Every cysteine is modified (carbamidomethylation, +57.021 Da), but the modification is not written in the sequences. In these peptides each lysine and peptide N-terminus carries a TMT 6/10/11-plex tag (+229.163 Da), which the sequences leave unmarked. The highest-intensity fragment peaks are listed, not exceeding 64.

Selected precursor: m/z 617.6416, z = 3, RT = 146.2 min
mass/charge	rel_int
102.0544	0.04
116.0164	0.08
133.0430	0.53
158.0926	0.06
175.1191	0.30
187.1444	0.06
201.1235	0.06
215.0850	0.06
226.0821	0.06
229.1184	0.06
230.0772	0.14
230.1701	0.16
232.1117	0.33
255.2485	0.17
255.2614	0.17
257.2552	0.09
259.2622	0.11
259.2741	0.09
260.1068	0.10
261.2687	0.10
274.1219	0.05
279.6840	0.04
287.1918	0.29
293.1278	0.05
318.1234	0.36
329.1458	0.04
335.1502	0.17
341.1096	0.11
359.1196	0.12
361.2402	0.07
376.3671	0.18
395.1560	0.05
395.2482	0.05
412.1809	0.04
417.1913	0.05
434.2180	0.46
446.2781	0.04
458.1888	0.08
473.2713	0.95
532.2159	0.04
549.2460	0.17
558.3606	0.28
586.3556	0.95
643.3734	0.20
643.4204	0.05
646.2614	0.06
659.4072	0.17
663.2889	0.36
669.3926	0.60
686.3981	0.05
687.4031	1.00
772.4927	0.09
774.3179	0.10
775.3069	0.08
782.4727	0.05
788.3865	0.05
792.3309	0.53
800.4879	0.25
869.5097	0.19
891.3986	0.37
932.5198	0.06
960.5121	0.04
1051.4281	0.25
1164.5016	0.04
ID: GWLTLCVENDVCR
Assignment confidence: 99%
Mods: only the fixed ones
Formula: C76[13C]4H128N21[15N]O24S2
Mass error: +0.6 ppm
Intensity explained: 83%
Observed mass: 1849.903 Da
Peak labels: b4+ (687.4031); b2+ (473.2713); b3+ (586.3556); b4-H2O+ (669.3926); y6+ (792.3309); imm C(cam) (133.0430); y3+ (434.2180); y7+ (891.3986); y5+ (663.2889); y2-NH3+ (318.1234); internal CV-CO (232.1117); y1+ (175.1191); b1+ (287.1918); a3+ (558.3606); y8+ (1051.4281); b5+ (800.4879); a4+ (659.4072); y4+ (549.2460); y2+ (335.1502); cleaved tag (230.1701); internal ND (230.0772); internal END (359.1196); internal END-H2O (341.1096); internal CV (260.1068); y6-H2O+ (774.3179); a5+ (772.4927); y6-NH3+ (775.3069); internal VEND (458.1888); y1-NH3+ (158.0926); a6+ (932.5198); internal VE-CO (201.1235); y5-NH3+ (646.2614); internal VE (229.1184); internal LC (274.1219); b5-H2O+ (782.4727); y3-NH3+ (417.1913); b6+ (960.5121); internal NDV (329.1458); y4-NH3+ (532.2159); imm E (102.0544)

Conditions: This one is from Mytilus galloprovincialis. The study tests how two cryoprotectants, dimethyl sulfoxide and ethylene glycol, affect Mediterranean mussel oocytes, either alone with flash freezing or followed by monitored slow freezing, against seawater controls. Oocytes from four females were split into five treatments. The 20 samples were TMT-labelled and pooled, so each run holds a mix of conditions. Experimental condition: material: oocytes; multiplexed conditions: seawater control, DMSO 1.5 M, ethylene glycol 1.5 M, each cryoprotectant with flash freezing or monitored slow freezing; fraction: 6. The protease used was trypsin. Spectrometer: LTQ Orbitrap Elite.